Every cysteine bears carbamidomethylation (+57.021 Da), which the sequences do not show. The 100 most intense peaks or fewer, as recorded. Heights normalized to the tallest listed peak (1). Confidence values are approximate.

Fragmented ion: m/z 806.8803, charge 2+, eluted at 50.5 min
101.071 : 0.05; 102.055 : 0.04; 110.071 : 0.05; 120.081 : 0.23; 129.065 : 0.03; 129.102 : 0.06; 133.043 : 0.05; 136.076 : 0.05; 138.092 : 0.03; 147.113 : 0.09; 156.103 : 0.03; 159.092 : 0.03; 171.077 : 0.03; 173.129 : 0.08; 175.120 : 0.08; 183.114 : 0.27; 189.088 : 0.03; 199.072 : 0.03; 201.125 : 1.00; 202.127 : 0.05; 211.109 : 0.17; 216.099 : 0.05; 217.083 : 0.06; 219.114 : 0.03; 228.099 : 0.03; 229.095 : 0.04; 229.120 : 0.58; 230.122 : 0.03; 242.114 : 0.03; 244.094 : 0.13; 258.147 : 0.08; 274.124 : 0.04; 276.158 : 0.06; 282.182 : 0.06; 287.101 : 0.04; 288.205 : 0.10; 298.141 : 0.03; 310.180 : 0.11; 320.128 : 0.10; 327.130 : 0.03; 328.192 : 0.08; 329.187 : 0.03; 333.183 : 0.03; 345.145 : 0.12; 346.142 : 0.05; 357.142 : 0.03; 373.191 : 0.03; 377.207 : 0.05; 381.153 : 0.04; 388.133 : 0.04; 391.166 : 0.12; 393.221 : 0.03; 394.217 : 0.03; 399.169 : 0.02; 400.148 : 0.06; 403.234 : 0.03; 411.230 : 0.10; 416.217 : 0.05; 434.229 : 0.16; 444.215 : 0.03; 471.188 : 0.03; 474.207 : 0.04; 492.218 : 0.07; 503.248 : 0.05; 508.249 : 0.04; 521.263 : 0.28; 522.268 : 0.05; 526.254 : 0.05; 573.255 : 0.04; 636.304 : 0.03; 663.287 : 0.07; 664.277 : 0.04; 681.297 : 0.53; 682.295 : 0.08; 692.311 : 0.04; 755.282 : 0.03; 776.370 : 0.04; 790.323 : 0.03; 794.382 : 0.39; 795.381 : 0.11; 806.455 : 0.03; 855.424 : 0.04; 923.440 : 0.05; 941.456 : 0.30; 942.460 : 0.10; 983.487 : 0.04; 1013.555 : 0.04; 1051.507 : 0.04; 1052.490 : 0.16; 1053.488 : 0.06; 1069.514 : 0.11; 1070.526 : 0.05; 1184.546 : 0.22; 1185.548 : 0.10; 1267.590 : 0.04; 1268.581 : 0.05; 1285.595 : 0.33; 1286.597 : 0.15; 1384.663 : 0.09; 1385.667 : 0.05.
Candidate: EVVTDQFLCSGTEK - firm
Modifications: only the fixed ones
Molecular formula: C68H109N17O26S
Theoretical neutral mass: 1611.7450 Da
Mass error: +0.6 ppm
Intensity explained: 79%
Bonds covered: 12 of 13
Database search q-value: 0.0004
Taxon: Zalophus californianus
Neutral mass: 1611.746 Da
Order taken from the database: E1-V2
Peak labels:
Imm-Q	101.071
a1	102.055
Imm-F	120.081
y1-H2O	129.102
Imm-C(cam)	133.043
y1	147.113
TD-CO internal	189.088
TD-H2O internal	199.072
a2	201.125
a2+i	202.127
b2-H2O	211.109
DQ-CO internal	216.099
TD internal	217.083
b2	229.120
b2+i	230.122
DQ internal	244.094
y2-H2O	258.147
LC internal	274.124
y2	276.158
b3-H2O	310.180
b3	328.192
TDQ internal	345.145
y3	377.207
DQF internal	391.166
b4-H2O	411.230
y4-H2O	416.217
y4	434.229
VTDQ internal	444.215
TDQF internal	492.218
y5-H2O	503.248
y5	521.263
y5+i	522.268
b5-H2O	526.254
y6-H2O	663.287
y6-NH3	664.277
y6	681.297
y6+i	682.295
y7-H2O	776.370
y7	794.382
y7+i	795.381
y8-H2O	923.440
y8	941.456
y8+i	942.460
y9-H2O	1051.507
y9-NH3	1052.490
y9-NH3+i	1053.488
y9	1069.514
y9+i	1070.526
y10	1184.546
y10+i	1185.548
y11-H2O	1267.590
y11-NH3	1268.581
y11	1285.595
y11+i	1286.597
y12	1384.663
y12+i	1385.667

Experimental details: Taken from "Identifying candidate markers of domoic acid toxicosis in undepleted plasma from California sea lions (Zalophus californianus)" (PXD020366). In terms of species, the sample is from Zalophus californianus. The sample: material: plasma, undepleted. The enzyme used for digestion was trypsin. Source instrument: Orbitrap Fusion Lumos.